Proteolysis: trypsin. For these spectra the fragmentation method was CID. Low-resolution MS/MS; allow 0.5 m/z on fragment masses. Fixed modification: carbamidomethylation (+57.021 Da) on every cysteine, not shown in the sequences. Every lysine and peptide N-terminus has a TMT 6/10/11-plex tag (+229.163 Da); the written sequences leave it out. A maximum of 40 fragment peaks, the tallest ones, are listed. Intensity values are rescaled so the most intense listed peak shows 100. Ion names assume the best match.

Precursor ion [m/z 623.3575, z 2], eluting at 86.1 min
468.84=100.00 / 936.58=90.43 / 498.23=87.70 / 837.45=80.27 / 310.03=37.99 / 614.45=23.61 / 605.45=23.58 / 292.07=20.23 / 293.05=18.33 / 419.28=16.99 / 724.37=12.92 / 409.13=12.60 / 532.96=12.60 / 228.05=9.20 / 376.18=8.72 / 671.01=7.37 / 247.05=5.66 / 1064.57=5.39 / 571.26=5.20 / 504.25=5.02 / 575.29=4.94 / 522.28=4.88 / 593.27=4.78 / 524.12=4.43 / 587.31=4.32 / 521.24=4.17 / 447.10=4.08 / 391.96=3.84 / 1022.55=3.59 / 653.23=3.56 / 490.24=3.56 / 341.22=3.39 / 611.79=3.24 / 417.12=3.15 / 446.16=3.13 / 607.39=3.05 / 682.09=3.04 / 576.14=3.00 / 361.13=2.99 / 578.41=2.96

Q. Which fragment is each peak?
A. 292.07: y2-H2O+, 310.03: y2+, 409.13: y3+, 490.24: b2+, 504.25: y4-H2O+, 522.28: y4+, 575.29: y5-H2O+, 593.27: y5+, 614.45: p-H2O++, 653.23: b3+, 724.37: b4+, 837.45: b5+, 936.58: b6+, 1064.57: b7+

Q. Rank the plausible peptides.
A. IFYALVQY
Certainty: very strong